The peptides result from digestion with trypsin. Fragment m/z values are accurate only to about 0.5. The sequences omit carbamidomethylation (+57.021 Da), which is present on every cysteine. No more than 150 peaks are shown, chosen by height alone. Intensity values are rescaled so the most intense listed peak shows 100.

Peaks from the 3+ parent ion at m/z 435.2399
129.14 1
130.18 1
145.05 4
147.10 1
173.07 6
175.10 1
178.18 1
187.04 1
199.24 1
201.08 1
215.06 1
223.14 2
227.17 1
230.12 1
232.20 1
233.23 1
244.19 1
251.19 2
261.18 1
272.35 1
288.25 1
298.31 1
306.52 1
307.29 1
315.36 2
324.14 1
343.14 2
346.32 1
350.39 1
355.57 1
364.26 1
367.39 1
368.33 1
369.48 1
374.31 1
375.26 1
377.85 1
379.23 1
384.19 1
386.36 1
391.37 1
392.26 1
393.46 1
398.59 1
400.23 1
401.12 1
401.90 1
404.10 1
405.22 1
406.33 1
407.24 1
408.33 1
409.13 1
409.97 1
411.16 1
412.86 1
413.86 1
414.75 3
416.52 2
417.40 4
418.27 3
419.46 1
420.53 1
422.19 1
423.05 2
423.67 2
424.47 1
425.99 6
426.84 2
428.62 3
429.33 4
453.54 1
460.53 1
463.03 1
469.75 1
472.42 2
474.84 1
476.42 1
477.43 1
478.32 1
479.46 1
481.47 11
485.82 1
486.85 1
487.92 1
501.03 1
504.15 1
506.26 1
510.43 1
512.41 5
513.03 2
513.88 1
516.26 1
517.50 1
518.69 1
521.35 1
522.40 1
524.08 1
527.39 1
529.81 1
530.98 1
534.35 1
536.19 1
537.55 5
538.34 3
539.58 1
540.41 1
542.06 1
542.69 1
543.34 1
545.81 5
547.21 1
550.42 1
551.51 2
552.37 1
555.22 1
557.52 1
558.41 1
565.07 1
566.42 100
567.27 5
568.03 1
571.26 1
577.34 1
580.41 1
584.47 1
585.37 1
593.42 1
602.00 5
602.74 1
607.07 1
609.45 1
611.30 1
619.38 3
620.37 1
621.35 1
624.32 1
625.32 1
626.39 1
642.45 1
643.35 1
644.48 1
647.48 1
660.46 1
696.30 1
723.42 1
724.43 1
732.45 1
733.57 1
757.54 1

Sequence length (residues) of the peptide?
12 residues in total.

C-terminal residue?
Arginine, written R.

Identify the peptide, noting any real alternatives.
TAGIEVMDIAKR
Estimated probability: 0.99

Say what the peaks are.
a2 145.05, b2 173.07, p-H2O^3+ 429.33, y8^2+ 481.47, y10^2+ 566.42, y11^2+ 602.00

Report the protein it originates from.
glycine dehydrogenase (aminomethyl-transferring) (CGI_10021361, K1RG52), residues 1087 to 1098 (other genes whose proteins hold it: 1).